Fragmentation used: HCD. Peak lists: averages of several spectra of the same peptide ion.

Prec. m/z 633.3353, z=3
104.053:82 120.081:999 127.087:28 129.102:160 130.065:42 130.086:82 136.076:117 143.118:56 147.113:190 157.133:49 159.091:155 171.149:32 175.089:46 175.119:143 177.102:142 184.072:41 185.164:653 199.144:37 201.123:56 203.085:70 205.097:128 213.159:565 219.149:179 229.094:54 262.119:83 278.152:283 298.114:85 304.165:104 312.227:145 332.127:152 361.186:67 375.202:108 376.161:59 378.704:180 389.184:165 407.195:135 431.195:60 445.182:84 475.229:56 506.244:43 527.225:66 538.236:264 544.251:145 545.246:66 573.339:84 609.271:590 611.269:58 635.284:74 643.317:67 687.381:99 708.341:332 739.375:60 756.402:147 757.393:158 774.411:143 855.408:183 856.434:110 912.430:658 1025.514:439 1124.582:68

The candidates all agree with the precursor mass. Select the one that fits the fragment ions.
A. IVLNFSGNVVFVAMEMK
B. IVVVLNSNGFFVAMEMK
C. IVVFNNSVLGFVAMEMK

Option C. How many b and y ions match? 8 for A, 9 for B and 15 for C.

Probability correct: 99%
Fragment matches:
147.113 → y_1
278.152 → y_2
407.195 → y_3
538.236 → y_4
609.271 → y_5
708.341 → y_6
855.408 → y_7
912.430 → y_8
1025.514 → y_9
1124.582 → y_10
213.159 → b_2
312.227 → b_3
573.339 → b_5
687.381 → b_6
774.411 → b_7
129.102 → y_1-H2O
130.086 → y_1-NH3
389.184 → y_3-H2O
756.402 → b_7-H2O
757.393 → b_7-NH3
185.164 → a_2
171.149 → internal VV-CO
175.089 → internal AM-CO
177.102 → internal GF-CO
199.144 → internal VV
203.085 → internal AM
205.097 → internal GF
229.094 → internal NN
262.119 → internal FN
304.165 → internal GFV
332.127 → internal AME
361.186 → internal VFN
375.202 → internal GFVA
376.161 → internal FNN
431.195 → internal VAME
475.229 → internal VFNN
104.053 → imm(M)
120.081 → imm(F)